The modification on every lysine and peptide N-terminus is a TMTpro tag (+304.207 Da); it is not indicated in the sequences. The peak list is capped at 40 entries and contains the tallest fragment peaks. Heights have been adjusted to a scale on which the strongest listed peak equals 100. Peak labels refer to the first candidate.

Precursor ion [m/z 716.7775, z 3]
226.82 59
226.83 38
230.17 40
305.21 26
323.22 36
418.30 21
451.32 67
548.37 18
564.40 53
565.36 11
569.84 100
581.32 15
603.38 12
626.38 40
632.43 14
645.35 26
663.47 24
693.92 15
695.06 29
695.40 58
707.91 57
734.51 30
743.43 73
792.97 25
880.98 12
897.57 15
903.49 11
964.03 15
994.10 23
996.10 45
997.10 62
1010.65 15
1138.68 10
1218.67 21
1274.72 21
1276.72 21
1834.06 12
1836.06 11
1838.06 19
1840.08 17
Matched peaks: y1 = 451.32, y2 = 564.40, y3 = 663.47, y4 = 734.51, y5 = 897.57, y6 = 1010.65, b5^2+ = 569.84, b6^2+ = 626.38, b7^2+ = 707.91, b8^2+ = 743.43, b9^2+ = 792.97, whole tag = 305.21
Shortlist:
1. KQTGDLYAVLK: high, 99%
Chemical formula: C80[13C]21H169N17[15N]6O26
Precursor error: -1.4 ppm
Observed mass: 2147.311 Da

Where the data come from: Protein cleavage by trypsin. Note that the instrument was Orbitrap Fusion Lumos.